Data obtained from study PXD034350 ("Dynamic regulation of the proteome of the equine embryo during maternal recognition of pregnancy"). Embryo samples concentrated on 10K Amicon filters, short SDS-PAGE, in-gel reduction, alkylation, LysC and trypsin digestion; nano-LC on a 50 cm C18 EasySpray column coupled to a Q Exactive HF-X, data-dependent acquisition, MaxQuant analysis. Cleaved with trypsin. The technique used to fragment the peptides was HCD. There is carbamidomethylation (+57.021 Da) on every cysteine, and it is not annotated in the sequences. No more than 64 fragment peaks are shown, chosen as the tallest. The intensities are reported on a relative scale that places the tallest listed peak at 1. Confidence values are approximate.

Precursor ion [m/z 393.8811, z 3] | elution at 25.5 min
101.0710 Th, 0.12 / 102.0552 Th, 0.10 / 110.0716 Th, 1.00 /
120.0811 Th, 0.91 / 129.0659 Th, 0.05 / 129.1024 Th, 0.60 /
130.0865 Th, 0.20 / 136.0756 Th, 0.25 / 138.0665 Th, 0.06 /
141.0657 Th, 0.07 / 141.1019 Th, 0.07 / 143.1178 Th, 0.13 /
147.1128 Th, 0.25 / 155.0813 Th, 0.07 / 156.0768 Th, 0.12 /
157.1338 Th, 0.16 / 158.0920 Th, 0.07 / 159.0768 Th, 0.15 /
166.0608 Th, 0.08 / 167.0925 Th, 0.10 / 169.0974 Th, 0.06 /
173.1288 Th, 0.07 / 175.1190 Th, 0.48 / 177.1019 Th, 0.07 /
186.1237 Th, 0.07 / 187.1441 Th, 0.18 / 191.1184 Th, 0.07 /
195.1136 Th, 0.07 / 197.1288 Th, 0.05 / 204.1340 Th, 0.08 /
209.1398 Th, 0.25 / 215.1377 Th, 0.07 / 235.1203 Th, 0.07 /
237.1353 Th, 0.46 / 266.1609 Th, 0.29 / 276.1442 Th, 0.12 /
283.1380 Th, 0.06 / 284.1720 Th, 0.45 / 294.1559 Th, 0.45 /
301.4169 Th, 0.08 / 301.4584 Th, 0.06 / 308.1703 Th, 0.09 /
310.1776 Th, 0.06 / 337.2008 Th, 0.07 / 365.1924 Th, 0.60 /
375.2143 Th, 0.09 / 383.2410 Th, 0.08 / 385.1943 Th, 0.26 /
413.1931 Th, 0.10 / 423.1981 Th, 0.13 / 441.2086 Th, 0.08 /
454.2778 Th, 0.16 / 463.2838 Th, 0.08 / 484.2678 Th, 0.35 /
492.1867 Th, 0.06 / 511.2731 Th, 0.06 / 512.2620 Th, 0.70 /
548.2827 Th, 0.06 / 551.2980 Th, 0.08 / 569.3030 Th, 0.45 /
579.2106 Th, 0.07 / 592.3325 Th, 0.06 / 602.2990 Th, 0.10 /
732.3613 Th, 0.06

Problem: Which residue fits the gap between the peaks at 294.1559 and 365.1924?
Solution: The observed gap, 71.0365, agrees with the residue mass of alanine (A), 71.0371.

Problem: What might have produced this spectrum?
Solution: HVGAFVDAVHK, firm, 99%

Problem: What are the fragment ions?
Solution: {"101.07": "internal GA-CO", "110.07": "imm. H", "120.08": "imm. F", "129.07": "internal GA", "129.10": "y(1)-H2O", "130.09": "y(1)-NH3", "147.11": "y(1)", "209.14": "a(2)", "237.14": "b(2)", "266.16": "a(3)", "276.14": "b(3)-H2O", "284.17": "y(2)", "294.16": "b(3)", "308.17": "internal AVH", "337.20": "a(4)", "365.19": "b(4)", "383.24": "y(3)", "423.20": "internal DAVH", "454.28": "y(4)", "484.27": "a(5)", "512.26": "b(5)", "551.30": "y(5)-H2O", "569.30": "y(5)"}

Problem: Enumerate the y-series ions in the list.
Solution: y1, y2, y3, y4 and y5.

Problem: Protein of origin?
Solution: Uroporphyrinogen decarboxylase (UROD, A0A3Q2I0X0), residues 441 to 451.